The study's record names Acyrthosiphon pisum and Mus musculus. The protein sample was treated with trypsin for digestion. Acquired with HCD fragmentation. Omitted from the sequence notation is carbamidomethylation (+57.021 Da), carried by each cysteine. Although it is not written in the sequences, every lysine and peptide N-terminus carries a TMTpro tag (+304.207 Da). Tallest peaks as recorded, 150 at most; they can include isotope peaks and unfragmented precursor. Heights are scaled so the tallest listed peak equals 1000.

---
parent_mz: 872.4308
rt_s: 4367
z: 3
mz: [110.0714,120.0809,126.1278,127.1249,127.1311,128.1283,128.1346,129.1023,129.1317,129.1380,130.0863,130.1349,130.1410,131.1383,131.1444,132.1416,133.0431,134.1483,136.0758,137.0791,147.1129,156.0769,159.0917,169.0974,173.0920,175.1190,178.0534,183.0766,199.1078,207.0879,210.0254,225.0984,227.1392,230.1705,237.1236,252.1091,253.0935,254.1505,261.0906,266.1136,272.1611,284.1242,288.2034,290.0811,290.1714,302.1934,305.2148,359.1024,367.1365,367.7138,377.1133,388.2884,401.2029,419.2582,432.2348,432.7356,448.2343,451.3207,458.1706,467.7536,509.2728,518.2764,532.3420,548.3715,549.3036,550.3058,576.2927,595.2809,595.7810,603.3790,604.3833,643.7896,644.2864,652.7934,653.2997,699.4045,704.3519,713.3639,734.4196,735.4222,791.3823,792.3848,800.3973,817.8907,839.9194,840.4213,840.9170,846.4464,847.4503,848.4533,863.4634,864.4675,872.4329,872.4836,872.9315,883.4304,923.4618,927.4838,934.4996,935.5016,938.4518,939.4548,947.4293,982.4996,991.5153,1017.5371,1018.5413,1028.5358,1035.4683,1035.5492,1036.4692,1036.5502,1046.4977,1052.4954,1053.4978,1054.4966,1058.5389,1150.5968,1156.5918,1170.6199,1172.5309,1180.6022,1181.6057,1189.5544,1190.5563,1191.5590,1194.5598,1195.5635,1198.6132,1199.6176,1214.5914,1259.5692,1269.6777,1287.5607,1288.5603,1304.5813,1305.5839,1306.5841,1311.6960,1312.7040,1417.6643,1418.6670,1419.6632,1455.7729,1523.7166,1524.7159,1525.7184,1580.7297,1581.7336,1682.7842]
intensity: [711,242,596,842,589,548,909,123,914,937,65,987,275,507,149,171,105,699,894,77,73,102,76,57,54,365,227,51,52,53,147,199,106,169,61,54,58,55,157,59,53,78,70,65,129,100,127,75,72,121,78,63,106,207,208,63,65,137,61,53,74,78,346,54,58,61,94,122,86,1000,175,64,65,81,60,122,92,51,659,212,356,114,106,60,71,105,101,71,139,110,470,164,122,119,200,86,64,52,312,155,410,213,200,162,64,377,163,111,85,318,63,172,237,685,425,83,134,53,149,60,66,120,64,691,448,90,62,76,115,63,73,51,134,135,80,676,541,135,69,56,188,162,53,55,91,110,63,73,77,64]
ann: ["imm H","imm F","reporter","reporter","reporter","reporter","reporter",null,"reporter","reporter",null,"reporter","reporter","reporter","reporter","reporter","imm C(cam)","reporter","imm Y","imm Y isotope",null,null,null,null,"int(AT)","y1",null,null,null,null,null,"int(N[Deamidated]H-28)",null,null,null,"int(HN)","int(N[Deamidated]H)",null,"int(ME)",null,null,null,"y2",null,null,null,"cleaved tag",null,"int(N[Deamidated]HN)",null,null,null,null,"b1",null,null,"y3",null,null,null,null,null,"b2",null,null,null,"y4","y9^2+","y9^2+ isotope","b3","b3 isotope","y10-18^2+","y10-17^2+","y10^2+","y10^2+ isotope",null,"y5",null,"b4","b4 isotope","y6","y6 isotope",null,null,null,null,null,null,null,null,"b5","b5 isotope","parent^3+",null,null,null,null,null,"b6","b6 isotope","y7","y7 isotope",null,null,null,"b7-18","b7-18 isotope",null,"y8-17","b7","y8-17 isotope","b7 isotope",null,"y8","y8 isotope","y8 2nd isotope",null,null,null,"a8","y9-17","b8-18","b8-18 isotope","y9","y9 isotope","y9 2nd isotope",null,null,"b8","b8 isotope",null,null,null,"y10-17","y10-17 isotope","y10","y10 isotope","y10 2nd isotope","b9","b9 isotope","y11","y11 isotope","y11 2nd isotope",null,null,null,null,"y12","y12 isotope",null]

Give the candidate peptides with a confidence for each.
- NLAMEATYIN[Deamidated]HNFSQQCLR (99%)

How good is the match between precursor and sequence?
The m/z calculates to 872.4270, so the error is +4.3 ppm.

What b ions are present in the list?
b1, b2, b3, b4, b5, b6, b7, b8 and b9.

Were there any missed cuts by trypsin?
No site was missed.